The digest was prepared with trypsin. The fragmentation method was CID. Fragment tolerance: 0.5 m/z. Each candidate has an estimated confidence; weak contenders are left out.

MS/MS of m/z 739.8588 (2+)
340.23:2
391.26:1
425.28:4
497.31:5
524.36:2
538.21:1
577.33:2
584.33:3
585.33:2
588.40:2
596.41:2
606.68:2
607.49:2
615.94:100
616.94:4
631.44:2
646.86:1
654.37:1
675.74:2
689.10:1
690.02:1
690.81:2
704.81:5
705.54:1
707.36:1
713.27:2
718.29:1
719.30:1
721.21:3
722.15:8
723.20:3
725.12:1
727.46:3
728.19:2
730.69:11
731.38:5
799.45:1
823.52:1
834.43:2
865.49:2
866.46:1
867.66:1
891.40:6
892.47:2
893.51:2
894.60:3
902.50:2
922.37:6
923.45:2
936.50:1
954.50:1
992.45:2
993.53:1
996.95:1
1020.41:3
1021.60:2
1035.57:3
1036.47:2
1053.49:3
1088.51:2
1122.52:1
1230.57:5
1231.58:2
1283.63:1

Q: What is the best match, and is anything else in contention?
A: TFPLEGEQSVTDR (firm, 99%)

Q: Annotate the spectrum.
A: 615.94 -> y11(2+), 730.69 -> p-H2O(2+), 891.40 -> y8, 1230.57 -> y11, 1020.41 -> y9, 577.33 -> y5, 1021.60 -> y9 isotope, 1231.58 -> y11 isotope, 892.47 -> y8 isotope

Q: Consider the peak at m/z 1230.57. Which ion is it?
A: That's y11 at m/z 1230.57, in other words the last 11 residues (PLEGEQSVTDR), charge 1+.